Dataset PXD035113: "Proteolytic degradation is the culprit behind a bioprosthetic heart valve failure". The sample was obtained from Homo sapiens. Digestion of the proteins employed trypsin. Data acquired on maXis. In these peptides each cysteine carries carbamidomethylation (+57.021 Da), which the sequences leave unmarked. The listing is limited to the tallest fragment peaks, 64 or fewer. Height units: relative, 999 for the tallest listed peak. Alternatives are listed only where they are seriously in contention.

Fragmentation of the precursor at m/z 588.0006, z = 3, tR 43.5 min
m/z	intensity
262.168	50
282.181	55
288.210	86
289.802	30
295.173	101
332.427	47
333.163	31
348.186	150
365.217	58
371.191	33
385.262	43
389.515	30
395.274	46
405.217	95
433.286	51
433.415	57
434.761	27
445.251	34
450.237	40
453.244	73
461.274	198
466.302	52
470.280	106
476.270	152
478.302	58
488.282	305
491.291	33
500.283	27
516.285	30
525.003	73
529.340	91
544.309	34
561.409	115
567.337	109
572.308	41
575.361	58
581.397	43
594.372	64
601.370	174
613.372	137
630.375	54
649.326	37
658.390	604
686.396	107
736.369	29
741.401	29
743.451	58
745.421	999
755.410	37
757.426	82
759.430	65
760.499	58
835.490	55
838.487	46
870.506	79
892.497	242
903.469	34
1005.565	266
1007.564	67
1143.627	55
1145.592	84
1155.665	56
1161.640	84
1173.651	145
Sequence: LAYLQPALFSGLAELR (very strong, 99%)
Formula: C83H132N20O22; Calculated monoisotopic mass: 1760.9825 Da; Matched intensity: 61%; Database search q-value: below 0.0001; Protein's organism: Homo sapiens; Order not fixed by the main ion series: L1-Y3, A13-R16
Annotated peaks:
262.168	50	unknown
282.181	55	internal PAL
288.210	86	unknown
289.802	30	unknown
295.173	101	unknown
332.427	47	unknown
333.163	31	unknown
348.186	150	b3
365.217	58	unknown
371.191	33	internal GLAE
385.262	43	unknown
389.515	30	unknown
395.274	46	unknown
405.217	95	internal YLQ
433.286	51	unknown
433.415	57	unknown
434.761	27	unknown
445.251	34	unknown
450.237	40	unknown
453.244	73	unknown
461.274	198	b4
466.302	52	unknown
470.280	106	y4-H2O
476.270	152	unknown
478.302	58	unknown
488.282	305	y4
491.291	33	unknown
500.283	27	unknown
516.285	30	internal PALFS
525.003	73	unknown
529.340	91	unknown
544.309	34	unknown
561.409	115	unknown
567.337	109	unknown
572.308	41	b5-NH3
575.361	58	unknown
581.397	43	unknown
594.372	64	unknown
601.370	174	y5
613.372	137	unknown
630.375	54	unknown
649.326	37	unknown
658.390	604	y6
686.396	107	b6
736.369	29	unknown
741.401	29	unknown
743.451	58	unknown
745.421	999	y7
755.410	37	unknown
757.426	82	b7
759.430	65	unknown
760.499	58	unknown
835.490	55	unknown
838.487	46	unknown
870.506	79	b8
892.497	242	y8
903.469	34	unknown
1005.565	266	y9
1007.564	67	unknown
1143.627	55	b11-H2O
1145.592	84	unknown
1155.665	56	y11-H2O
1161.640	84	b11
1173.651	145	y11